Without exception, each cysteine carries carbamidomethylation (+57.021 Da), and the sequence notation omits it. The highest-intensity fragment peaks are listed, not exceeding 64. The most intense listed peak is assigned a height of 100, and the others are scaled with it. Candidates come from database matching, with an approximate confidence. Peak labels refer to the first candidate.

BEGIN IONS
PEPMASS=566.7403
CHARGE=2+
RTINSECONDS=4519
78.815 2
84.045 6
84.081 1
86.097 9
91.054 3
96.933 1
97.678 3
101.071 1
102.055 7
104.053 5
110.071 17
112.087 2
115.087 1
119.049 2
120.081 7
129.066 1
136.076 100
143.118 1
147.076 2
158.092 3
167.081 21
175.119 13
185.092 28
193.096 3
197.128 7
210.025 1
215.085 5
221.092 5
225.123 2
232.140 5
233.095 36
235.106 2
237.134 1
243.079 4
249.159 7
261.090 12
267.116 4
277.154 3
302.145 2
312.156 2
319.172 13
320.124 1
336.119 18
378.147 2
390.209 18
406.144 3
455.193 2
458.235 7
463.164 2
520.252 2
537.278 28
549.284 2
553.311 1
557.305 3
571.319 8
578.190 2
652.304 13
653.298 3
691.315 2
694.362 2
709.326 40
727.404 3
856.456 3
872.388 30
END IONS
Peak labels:
175.12 y(1) +R
232.14 y(2) +G
319.17 y(3) +S
390.21 y(4) +A
537.28 y(5) +F
652.30 y(6) +D
709.33 y(7) +G
872.39 y(8) +Y
261.09 b(2) +EM
158.09 y(1)-NH3
302.15 y(3)-NH3
520.25 y(5)-NH3
691.32 y(7)-H2O
243.08 b(2)-H2O
406.14 b(3)-H2O
463.16 b(4)-H2O
578.19 b(5)-H2O
102.06 a(1)
233.10 a(2)
193.10 YG-CO internal
221.09 YG internal
320.12 GDF internal
336.12 YGD internal
84.05 imm(E-H2O)
104.05 imm(M)
112.09 imm(R-NH3)
120.08 imm(F)
136.08 imm(Y)
Sequences that fit:
1) EMYGDFASGR (99%)
Molecular formula: C48H69N13O17S; Precursor error: +0.5 ppm; Bonds covered: 8 of 9

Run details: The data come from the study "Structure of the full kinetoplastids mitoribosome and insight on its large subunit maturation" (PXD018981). The study's record names Leishmania tarentolae and Trypanosoma cruzi cruzi. Digested with trypsin. Instrument: Q Exactive; fragmentation: HCD.